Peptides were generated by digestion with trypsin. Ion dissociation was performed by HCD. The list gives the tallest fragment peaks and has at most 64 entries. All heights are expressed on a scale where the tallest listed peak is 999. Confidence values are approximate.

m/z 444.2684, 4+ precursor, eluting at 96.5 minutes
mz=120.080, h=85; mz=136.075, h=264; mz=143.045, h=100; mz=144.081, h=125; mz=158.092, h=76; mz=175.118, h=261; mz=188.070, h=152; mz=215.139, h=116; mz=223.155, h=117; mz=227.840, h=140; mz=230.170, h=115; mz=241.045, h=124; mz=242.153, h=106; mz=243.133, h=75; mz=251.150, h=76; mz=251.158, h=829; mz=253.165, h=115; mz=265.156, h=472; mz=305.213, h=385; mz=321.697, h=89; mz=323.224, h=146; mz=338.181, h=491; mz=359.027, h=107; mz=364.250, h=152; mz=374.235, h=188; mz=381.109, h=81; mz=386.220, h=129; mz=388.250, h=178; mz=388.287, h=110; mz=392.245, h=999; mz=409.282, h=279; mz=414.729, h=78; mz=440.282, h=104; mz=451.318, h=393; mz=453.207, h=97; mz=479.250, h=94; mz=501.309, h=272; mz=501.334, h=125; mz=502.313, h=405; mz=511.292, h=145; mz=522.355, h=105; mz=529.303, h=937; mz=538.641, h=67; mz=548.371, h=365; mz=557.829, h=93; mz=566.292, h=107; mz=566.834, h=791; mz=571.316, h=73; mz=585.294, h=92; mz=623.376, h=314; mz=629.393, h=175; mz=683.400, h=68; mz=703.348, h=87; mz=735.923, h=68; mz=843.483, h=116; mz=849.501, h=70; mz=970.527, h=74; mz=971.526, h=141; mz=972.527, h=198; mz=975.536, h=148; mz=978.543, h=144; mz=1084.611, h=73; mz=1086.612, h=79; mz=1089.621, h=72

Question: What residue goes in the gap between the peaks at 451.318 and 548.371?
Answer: gap=97.053; residue=proline (P); residue mass=97.053

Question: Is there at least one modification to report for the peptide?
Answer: Yes, it is modified: a TMTpro tag on the N-terminus and a TMTpro tag on K10.

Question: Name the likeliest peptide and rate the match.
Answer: [TMTpro]-SHLEGELRPK[TMTpro]
Confidence in the match: near certain

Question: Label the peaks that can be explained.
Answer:
392.245: b1
529.303: b2
566.834: y7++
265.156: b2++
502.313: y6++
451.318: y1
305.213: tag ion
548.371: y2
623.376: y8++
409.282: y4++
501.309: a2
364.250: a1
511.292: b2-H2O
386.220: b4++
223.155: int HL-CO
215.139: int LE-CO
479.250: b6++
557.829: y7-H2O++
321.697: b3++
414.729: b5++
251.150: int HL
243.133: int LE

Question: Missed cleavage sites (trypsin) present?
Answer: The peptide contains none.

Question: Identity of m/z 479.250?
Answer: It is b6++ at m/z 479.250: the first 6 residues (SHLEGE), charge 2+.